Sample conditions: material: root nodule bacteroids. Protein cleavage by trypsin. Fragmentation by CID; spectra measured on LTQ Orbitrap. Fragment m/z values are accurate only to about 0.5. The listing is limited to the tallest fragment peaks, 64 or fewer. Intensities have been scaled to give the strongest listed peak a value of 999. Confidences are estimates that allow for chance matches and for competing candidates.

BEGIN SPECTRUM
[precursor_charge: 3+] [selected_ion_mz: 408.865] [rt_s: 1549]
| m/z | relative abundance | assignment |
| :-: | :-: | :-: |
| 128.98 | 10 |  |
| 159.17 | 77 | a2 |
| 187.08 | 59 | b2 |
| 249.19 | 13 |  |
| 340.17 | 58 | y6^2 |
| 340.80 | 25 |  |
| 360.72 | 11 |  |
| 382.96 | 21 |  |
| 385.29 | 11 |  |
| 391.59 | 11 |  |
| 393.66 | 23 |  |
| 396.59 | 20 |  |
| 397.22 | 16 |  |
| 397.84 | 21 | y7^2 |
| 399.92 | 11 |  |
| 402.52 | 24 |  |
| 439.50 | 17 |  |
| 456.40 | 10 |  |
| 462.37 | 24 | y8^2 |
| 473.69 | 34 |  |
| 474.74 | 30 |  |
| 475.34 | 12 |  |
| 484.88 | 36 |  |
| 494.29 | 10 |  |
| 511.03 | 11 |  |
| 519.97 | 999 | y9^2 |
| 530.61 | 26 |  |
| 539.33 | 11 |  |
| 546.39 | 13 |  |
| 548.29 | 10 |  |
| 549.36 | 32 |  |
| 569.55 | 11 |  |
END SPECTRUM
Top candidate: SVDEDGKPYSK
Certainty: firm
Mods: none | Formula: C52H81N13O21 | Calculated mass: 1223.5670 Da | Bonds covered: 4 of 10 | Observed mass: 1223.573 Da | Order not shown by the fragments: S1-V2, G6-K11